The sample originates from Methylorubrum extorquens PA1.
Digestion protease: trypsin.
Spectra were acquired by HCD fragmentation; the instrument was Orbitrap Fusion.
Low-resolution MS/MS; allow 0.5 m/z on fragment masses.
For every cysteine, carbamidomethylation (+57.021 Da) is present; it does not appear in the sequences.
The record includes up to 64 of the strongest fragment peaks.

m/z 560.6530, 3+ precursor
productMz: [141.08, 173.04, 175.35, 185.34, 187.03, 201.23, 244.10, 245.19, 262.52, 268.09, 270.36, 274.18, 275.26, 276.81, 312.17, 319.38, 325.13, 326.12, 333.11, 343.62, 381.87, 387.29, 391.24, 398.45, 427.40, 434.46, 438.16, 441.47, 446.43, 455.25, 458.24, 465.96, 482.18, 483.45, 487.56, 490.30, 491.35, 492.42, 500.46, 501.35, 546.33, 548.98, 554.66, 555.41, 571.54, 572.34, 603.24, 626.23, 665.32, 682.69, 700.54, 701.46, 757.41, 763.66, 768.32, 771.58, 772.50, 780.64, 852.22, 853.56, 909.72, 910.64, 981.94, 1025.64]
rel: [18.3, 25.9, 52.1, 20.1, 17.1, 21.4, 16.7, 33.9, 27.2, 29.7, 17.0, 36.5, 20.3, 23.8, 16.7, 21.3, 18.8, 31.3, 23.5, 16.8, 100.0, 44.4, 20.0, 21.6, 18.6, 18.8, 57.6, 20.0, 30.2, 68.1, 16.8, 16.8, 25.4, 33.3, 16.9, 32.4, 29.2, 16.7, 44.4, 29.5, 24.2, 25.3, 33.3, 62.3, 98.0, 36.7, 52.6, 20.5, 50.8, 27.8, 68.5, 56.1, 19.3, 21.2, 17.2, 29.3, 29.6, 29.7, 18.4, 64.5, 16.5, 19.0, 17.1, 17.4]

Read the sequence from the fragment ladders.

Charge 3+ and m/z 560.6530 put the neutral mass of the precursor at 1678.937 Da.

y ladder (C-terminus first), start = water + proton (19.018):
y1 175.35: +156.33 = R
y2 274.18: +98.83 = V
y3 387.29: +113.11 = L/I
y4 500.46: +113.17 = L/I
y5 571.54: +71.08 = A
y6 700.54: +129.00 = E
y7 771.58: +71.04 = A
Step from the last y ion to MH+: 908.36 = an unread stretch

The b-ion series, read from the N-terminus, with a start of 1.007 (one proton):
b ion 665.32: +664.31 = an unread stretch
b ion 780.64: +115.32 = D
b ion 909.72: +129.08 = E

Reading, N- to C-terminus: <gap 664.31>DEAEALLVR (unresolved stretches are given as masses). L stands for leucine or isoleucine, which have the same mass.

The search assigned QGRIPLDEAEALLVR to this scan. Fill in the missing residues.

The gap of 664.31 is QGRIPL, calculated 664.402.
Its calculated mass is 1678.937 Da, and the precursor gives 1678.937.

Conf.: high, 99%
Marked peaks: 175.35 = y1, 274.18 = y2, 387.29 = y3, 500.46 = y4, 571.54 = y5, 700.54 = y6, 771.58 = y7, 276.81 = b5++, 665.32 = b6, 780.64 = b7, 909.72 = b8, 555.41 = b10++, 446.43 = b8-H2O++, 427.40 = a4, 455.25 = b8++ or b4, 572.34 = y5 isotope